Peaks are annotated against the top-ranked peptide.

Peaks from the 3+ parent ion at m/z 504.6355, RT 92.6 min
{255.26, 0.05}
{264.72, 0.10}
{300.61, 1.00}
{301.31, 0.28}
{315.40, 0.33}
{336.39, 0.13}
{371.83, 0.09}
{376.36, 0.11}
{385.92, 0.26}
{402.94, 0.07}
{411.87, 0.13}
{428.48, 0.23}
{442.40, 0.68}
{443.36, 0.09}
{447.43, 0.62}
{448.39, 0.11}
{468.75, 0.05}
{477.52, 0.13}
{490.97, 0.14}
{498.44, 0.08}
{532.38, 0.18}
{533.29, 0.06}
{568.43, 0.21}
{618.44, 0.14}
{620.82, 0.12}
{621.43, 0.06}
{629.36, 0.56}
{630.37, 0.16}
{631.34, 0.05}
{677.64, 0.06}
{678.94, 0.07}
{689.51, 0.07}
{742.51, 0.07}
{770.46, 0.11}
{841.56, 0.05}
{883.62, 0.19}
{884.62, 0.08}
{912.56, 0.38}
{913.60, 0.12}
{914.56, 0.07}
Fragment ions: y1 +K(tmt) 376.36; y2 +A 447.43; y5 +IPL 770.46; y5(2+) 385.92; y6 +L 883.62; y6(2+) 442.40; y9(2+) +VQE 620.82; b5 629.36; b5(2+) 315.40; b6 +L 742.51; b6(2+) 371.83; b7(2+) +I 428.48; b2-18 255.26; y2 isotope 448.39; b5 isotope 630.37; y6 isotope 884.62
Candidates:
  (ac)-ETVQELIPLAK(tmt), 40%
  another sequence or form, 60%
Measured neutral mass: 1510.885 Da

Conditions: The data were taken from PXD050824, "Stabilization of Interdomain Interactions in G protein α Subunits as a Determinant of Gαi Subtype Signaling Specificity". Material from Homo sapiens was analysed. Cleavage enzyme: trypsin. Mass spectrometer: Orbitrap Fusion. Fragmentation method: CID. Low-resolution MS/MS; allow 0.5 m/z on fragment masses.